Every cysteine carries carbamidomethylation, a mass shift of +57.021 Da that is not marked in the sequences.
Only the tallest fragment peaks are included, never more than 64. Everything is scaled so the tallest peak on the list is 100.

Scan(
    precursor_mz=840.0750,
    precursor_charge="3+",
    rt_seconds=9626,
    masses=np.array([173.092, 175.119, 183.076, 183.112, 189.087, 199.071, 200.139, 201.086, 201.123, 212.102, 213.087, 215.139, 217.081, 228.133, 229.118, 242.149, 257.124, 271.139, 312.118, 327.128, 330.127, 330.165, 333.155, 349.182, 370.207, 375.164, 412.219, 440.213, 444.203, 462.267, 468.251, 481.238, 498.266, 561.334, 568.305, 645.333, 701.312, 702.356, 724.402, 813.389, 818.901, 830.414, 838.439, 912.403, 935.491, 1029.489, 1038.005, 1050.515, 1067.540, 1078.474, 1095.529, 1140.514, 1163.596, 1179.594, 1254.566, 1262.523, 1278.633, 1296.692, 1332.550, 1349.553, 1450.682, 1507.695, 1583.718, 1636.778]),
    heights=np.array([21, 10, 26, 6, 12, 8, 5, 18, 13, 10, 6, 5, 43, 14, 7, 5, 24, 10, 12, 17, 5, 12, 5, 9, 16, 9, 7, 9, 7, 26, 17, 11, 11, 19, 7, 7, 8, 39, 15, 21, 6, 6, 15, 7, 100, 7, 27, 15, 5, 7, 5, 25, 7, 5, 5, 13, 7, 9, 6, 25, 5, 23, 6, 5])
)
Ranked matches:
* TDLNPDNLKGGDDLDPNYVLSSR - 99%
Chemical formula: C106H168N30O41
Cleavages seen: 15 of 22
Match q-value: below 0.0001
Observed mass: 2517.203 Da
Residues whose order the peaks leave open: T1-D2, P5-K9, G11-D12
Fragment annotation:
* 935.491 = y8
* 217.081 = b2
* 1038.005 = y19^2
* 462.267 = y4
* 1507.695 = y14
* 561.334 = y5
* 327.128 = int NPD
* 468.251 = y8^2
* 1050.515 = y9
* 724.402 = y6
* 838.439 = y7
* 228.133 = int LN
* 201.123 = int LS
* 330.165 = b3
* 189.087 = a2
* 175.119 = y1
* 212.102 = int NP
* 440.213 = int DLNP
* 375.164 = int PNY
* 349.182 = y3
* 199.071 = b2-H2O
* 1029.489 = y19-NH3^2
* 444.203 = b4
* 1278.633 = y11
* 229.118 = int DL
* 568.305 = int PDNLK
* 1163.596 = y10
* 183.112 = int LS-H2O
* 1583.718 = b15
* 213.087 = int PD
* 1450.682 = y13
* 200.139 = int LN-CO

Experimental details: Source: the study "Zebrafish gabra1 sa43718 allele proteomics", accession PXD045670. Sample species: Danio rerio. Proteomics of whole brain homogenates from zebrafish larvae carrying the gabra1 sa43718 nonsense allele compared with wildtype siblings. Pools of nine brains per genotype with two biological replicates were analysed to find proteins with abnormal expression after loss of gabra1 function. Sample details: material: whole brain homogenate. Proteins were cut into peptides with trypsin. Measured on Q Exactive.